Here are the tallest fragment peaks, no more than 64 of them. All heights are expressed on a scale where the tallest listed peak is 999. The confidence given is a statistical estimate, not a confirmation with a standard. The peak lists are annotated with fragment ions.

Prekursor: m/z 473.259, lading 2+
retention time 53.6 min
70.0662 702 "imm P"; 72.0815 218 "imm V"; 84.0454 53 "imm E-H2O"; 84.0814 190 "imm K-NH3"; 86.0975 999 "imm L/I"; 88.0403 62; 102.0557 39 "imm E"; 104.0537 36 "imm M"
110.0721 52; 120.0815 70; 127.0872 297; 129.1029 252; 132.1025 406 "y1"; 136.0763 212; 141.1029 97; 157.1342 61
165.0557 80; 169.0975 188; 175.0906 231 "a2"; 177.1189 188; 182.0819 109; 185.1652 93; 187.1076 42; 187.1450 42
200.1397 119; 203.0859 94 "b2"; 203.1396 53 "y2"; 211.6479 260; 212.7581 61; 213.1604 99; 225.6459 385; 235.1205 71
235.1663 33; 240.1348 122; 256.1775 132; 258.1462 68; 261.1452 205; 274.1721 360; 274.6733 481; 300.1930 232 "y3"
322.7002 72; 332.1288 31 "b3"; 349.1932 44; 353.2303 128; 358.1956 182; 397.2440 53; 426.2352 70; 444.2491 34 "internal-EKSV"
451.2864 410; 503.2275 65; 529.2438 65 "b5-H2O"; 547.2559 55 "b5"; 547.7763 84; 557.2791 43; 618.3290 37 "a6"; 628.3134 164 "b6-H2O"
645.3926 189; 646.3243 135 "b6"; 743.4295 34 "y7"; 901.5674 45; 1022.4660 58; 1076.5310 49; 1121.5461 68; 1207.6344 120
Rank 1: AMEKSVPAI
Chance of being right: 0.99
Alternatives: none
Formula: C41H72N10O13S
Calculated monoisotopic mass: 944.5001 Da
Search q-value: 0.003
Protein match: Zinc finger and BTB domain-containing protein 40 (ZBTB40, Q9NUA8)
Position in protein: 633-641
Organism: Homo sapiens
Order not fixed by the main ion series: A1-M2, K4-S5

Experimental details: The sample was prepared from Homo sapiens. Sample details: extract: MHC class I immunoprecipitated peptides. Measurement was carried out with no protease digestion. Instrument = orbitrap.